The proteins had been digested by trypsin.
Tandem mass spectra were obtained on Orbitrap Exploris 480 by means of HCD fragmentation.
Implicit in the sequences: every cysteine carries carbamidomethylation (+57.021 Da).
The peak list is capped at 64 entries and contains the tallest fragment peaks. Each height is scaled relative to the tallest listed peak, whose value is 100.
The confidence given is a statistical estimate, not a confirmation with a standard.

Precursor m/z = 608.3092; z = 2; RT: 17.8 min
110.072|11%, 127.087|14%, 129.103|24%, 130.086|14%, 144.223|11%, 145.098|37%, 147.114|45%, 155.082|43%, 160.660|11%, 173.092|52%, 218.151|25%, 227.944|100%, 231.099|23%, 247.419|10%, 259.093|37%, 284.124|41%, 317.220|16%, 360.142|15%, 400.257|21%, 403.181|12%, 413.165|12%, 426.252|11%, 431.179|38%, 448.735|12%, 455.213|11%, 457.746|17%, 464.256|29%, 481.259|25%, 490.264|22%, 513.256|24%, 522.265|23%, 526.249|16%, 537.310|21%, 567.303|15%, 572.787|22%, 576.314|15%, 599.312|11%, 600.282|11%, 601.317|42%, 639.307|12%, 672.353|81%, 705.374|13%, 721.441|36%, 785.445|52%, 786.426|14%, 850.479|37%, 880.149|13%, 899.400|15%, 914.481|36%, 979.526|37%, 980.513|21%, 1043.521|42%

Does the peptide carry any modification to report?
Yes. The peptide carries the following: oxidation on M8.

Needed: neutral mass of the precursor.
It comes to 1214.604 Da, via (m/z − 1.00728) × 2.

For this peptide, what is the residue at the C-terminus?
K (lysine).

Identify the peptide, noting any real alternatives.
{"ATEELAHM[Oxidation]VAK": "very high"}

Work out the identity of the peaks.
672.353: y6
785.445: y7
173.092: b2
147.114: y1
155.082: b2-H2O
1043.521: y9
601.317: y5
284.124: b3-H2O
431.179: b4
850.479: y8-CH4SO
145.098: a2
979.526: y9-CH4SO
259.093: int EE
721.441: y7-CH4SO
914.481: y8
464.256: y4
218.151: y2
513.256: y9-H2O²⁺
129.103: y1-H2O
231.099: int TE
522.265: y9²⁺
490.264: y9-CH4SO²⁺
572.787: y10²⁺
400.257: y4-CH4SO
457.746: y8²⁺
317.220: y3
526.249: b5-H2O
899.400: b8
360.142: int TEE
130.086: y1-NH3
413.165: b4-H2O
448.735: y8-H2O²⁺
110.072: imm H

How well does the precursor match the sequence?
We calculate m/z 608.3055, so the error is +6.0 ppm.

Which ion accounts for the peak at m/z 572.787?
m/z 572.787: y10²⁺, the last 10 residues (TEELAHMVAK), charge 2+.

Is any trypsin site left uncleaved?
Zero missed sites.

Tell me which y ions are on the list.
y1, y2, y3, y4, y5, y6, y7, y8, y9 and y10.